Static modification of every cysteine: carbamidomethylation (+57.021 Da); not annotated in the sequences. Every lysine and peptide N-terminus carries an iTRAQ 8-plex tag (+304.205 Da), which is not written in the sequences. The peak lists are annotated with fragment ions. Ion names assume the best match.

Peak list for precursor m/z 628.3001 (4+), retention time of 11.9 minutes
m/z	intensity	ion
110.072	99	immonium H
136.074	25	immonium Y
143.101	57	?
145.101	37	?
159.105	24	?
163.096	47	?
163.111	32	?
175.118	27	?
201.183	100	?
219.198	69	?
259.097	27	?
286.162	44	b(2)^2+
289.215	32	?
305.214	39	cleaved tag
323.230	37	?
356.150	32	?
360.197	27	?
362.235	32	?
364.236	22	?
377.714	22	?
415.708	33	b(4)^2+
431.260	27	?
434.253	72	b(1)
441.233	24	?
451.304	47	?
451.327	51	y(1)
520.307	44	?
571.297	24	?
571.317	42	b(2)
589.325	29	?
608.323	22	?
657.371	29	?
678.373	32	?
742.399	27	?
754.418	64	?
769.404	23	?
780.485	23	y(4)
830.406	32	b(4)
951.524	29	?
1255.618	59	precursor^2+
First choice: EHMQYCVDHPEEISK (prob. 0.90)
Calculated monoisotopic mass: 2509.2191 Da | Error: -19.0 ppm | Cleavages seen: 5 of 14 | Observed mass: 2509.171 Da | Order taken from the database: M3-Q4, Y5-E11, E12-S14

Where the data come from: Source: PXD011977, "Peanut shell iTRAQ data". Biological source: Arachis hypogaea. The sample: run type: fraction series; material: shell; extract: high-pH reversed-phase peptide fraction; itraq channels: mixed treatment conditions. Digest: trypsin. The mass spectrometer used for acquisition was TripleTOF 5600.